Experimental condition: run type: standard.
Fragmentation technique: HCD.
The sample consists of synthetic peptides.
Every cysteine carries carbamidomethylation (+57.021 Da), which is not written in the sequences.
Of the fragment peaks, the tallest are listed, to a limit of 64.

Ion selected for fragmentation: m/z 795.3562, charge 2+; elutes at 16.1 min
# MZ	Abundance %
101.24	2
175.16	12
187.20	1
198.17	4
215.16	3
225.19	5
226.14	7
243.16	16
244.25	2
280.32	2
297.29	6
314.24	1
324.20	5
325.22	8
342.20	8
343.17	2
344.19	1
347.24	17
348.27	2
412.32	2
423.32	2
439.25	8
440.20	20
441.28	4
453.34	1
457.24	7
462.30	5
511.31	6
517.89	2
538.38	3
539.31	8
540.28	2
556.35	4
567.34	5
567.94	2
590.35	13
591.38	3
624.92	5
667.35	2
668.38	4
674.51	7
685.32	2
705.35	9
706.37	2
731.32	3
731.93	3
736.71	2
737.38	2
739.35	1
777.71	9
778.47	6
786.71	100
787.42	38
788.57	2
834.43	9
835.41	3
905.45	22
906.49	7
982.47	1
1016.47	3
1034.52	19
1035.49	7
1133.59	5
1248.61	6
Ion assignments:
  685.32 b(6)
  731.32 y(13)^2
Sequence: QNVDVEAEDKDGDR
Reliability: 60%
Close rivals: none
Precursor neutral mass: 1588.698 Da